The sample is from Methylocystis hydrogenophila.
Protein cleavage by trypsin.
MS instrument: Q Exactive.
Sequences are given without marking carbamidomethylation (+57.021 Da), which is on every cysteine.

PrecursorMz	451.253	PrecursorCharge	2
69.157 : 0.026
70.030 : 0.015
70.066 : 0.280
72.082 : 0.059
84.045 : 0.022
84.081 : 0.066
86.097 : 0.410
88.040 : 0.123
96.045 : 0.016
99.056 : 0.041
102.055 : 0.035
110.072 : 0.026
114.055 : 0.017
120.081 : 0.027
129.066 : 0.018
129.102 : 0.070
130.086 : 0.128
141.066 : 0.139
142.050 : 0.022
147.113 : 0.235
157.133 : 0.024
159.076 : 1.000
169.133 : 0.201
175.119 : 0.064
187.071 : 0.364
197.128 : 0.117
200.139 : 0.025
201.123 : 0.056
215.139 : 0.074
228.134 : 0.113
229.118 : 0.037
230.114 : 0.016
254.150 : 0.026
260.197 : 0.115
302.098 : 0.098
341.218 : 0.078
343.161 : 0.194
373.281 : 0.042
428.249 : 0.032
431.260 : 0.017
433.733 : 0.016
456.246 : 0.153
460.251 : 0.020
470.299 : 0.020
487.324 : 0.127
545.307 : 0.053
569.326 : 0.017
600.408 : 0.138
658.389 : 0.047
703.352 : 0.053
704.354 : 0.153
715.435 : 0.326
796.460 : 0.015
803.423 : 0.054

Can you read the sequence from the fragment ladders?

Precursor neutral mass is 900.491 Da (m/z 451.253, charge state 2+).

y series, C-terminal end first, starting from the mass of water plus a proton (19.018):
y1 147.113: +128.095 = K
y2 260.197: +113.084 = L/I
y3 373.281: +113.084 = L/I
y4 487.324: +114.043 = N
y5 600.408: +113.084 = L/I
y6 715.435: +115.027 = D
Gap between the last y ion and the whole peptide (MH+): 186.06 = possibly W, or A + D, or E + G

Stepping through the b ions from the N-terminus, beginning from a proton (1.007):
b? 187.071: +186.064 = possibly W, or A + D, or E + G
b? 302.098: +115.027 = D

The steps fix [186.064]DLNLLK, where a mass stands for residues that they leave open. Any L could be I.

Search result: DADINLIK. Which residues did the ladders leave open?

DA accounts for the 186.064 gap (calc. 186.064).
Calculated mass 900.492 Da; observed 900.491 Da.

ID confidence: secure
Marked peaks:
159.076: a2
86.097: imm(L/I)
187.071: b2
715.435: y6
147.113: y1
343.161: internal DIN
456.246: internal DINL
600.408: y5
130.086: y1-NH3
487.324: y4
88.040: a1
260.197: y2
228.134: internal IN
302.098: b3
341.218: internal INL
129.102: y1-H2O
84.081: imm(K-NH3)
201.123: internal DI-CO
373.281: y3
229.118: internal DI
200.139: internal IN-CO
470.299: y4-NH3